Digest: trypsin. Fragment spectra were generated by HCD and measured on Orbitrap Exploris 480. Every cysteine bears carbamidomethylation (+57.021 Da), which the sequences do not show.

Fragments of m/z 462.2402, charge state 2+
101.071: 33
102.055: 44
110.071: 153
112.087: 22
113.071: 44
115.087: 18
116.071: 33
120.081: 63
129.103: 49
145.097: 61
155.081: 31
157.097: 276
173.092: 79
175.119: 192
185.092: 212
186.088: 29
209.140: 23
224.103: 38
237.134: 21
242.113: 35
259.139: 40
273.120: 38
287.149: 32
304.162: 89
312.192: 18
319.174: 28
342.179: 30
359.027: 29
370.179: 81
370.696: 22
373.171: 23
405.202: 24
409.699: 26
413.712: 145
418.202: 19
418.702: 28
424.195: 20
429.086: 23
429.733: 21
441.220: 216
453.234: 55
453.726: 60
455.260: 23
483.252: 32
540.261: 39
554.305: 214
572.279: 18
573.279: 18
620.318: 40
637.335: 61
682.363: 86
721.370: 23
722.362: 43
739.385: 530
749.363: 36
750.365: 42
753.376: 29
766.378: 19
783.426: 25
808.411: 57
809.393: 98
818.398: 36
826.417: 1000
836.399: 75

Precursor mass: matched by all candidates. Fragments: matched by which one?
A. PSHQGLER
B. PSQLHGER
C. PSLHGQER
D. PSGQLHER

Option D, PSGQLHER. b and y ions matched in the spectrum: 8 for A, 8 for B, 8 for C and 13 for D.

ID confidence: 99%
Peaks accounted for: 826.42 y7, 739.39 y6, 157.10 a2, 441.22 y3, 554.31 y4, 185.09 b2, 175.12 y1, 110.07 imm(H), 413.71 y7^2, 809.39 y7-NH3, 304.16 y2, 682.36 y5, 453.73 precursor-NH3^2, 808.41 y7-H2O, 453.23 precursor-H2O^2, 102.06 imm(E), 722.36 y6-NH3, 620.32 b6, 224.10 b3-H2O, 273.12 int SGQ, 749.36 b7, 242.11 b3, 101.07 imm(Q), 483.25 b5, 186.09 int GQ, 405.20 y7-NH3^2, 455.26 a5, 721.37 y6-H2O, 112.09 imm(R-NH3), 424.20 y3-NH3